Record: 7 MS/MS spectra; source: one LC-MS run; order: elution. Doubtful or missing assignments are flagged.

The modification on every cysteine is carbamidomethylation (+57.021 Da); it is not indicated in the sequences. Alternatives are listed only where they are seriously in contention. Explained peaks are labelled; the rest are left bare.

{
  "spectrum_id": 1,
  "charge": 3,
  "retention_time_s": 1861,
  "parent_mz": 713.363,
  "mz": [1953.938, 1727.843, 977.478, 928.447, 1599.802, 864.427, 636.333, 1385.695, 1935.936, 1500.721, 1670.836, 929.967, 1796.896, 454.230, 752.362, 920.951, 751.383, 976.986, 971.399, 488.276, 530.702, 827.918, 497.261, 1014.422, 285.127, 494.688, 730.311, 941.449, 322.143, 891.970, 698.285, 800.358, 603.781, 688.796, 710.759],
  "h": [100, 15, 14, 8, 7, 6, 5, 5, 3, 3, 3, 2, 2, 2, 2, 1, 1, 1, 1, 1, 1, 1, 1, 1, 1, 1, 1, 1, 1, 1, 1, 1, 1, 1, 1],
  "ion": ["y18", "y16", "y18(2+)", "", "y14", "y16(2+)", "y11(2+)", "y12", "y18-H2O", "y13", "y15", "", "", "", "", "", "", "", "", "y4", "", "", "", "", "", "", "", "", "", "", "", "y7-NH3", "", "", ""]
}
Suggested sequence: AIPEGAVDNGQLRDVN[+0.9840]EAIR
Match confidence: leaning, 70%
Also possible: AIPEGAVDNGQ[+0.9840]LRDVNEAIR (doubtful, 10%); AIPEGAVDN[+0.9840]GQLRDVNEAIR (doubtful, 5%)

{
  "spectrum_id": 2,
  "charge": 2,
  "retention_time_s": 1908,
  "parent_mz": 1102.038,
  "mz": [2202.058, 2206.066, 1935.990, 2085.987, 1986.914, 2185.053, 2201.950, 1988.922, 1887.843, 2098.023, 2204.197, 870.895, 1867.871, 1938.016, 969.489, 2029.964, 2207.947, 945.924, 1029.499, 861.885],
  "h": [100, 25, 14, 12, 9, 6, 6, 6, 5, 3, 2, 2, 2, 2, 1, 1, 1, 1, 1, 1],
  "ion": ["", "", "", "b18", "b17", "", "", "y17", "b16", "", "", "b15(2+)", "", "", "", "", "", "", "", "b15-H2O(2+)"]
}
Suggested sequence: ITCHTQQKEALEDADFVVV
Match confidence: fairly confident, 90%
Also possible: none
Mods: only the fixed ones

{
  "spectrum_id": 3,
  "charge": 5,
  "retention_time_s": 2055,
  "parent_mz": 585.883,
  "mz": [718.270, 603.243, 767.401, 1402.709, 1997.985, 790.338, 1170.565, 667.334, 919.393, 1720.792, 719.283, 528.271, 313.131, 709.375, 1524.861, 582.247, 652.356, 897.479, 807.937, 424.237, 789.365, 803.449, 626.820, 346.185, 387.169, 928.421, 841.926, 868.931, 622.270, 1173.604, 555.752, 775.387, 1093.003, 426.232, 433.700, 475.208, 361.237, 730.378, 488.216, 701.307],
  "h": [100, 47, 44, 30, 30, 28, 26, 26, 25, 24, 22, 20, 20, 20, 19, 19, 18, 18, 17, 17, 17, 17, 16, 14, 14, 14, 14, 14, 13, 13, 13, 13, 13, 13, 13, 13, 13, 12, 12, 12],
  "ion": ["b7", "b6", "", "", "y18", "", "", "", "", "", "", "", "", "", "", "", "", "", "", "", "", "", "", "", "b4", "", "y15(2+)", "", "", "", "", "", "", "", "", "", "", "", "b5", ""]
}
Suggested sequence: M[+15.9949]VGT[-18.0106]TDDPIDSLEHHAEIAKDGSFTIK
Match confidence: doubtful, 15%
Also possible: M[+15.9949]VGTT[-18.0106]DDPIDSLEHHAEIAKDGSFTIK (doubtful, 10%); M[+15.9949]VGTTD[-18.0106]DPIDSLEHHAEIAKDGSFTIK (doubtful, 5%)

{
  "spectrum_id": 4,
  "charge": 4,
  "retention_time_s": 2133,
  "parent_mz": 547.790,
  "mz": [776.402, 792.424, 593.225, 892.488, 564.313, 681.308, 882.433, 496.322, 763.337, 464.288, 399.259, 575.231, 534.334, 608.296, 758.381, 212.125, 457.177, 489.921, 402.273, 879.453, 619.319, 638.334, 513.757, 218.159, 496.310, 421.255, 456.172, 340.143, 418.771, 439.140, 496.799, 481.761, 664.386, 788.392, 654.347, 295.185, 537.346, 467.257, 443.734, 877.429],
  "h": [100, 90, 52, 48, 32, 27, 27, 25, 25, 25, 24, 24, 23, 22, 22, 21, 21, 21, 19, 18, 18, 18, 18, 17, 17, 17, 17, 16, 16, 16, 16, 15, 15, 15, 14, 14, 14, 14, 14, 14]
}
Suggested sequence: none found

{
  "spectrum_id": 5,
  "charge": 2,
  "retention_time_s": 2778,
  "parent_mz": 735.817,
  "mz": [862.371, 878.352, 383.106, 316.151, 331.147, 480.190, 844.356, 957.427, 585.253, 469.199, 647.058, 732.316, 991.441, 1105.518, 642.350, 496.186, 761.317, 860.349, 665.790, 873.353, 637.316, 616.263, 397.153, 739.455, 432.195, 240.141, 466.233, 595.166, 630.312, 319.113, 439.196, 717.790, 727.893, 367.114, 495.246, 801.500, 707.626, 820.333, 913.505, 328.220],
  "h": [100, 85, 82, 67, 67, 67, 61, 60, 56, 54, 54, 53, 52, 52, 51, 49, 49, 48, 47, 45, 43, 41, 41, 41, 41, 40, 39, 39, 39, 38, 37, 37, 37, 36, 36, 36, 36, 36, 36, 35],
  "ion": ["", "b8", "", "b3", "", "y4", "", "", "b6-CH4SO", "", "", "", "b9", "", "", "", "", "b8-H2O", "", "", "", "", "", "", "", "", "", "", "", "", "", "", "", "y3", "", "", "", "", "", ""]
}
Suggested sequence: SDLM[+15.9949]GEQTILCGM
Match confidence: tentative, 40%
Also possible: SDLMGEQTILCGM[+15.9949] (doubtful, 35%)

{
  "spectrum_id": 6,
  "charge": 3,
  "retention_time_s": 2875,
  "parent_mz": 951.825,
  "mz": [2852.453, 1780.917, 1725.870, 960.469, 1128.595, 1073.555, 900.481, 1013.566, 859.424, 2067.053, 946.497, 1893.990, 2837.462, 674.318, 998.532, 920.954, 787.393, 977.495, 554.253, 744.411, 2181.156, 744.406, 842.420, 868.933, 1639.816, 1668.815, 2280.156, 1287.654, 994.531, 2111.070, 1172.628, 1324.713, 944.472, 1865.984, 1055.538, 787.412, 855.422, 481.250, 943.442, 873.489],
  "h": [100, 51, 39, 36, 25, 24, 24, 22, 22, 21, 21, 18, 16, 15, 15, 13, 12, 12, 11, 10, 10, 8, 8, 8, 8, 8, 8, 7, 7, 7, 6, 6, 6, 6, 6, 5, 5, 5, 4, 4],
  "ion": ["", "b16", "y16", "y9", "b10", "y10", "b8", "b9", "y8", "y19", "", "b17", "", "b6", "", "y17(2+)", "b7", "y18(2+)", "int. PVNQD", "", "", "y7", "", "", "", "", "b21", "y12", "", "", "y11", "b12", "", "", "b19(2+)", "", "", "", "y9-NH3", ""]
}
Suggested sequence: MKDDAIIILDPVNQDVITDGLNN[+0.9840]GIR
Match confidence: fairly confident, 85%
Also possible: MKDDAIIILDPVNQDVITDGLN[+0.9840]NGIR (doubtful, 10%)
Mods: deamidation on N23

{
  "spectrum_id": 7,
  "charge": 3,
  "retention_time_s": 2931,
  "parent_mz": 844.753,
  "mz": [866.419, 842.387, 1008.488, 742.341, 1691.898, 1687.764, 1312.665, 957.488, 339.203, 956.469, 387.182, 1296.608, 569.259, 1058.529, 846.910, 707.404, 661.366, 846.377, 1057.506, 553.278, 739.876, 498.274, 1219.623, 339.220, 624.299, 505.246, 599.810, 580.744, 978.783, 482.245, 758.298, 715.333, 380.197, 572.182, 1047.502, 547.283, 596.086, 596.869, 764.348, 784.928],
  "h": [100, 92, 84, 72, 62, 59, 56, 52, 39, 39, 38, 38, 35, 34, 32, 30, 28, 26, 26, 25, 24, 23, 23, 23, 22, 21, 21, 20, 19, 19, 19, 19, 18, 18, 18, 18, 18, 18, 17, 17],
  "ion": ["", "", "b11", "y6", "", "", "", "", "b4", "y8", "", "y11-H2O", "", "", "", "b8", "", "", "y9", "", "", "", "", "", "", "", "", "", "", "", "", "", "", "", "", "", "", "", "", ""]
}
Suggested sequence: AAPVTGPLADDPIQETITFDDFAK
Match confidence: fairly confident, 90%
Also possible: none
Mods: none

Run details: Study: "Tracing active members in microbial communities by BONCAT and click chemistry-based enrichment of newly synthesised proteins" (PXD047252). Organisms in this study: Saccharomyces cerevisiae and Escherichia coli str. K-12 substr. W3110. Sample details: extract: newly synthesised protein eluate (amino acid-blocked streptavidin beads). Proteolysis: trypsin. Note that the instrument was Bruker Daltonics timsTOF series.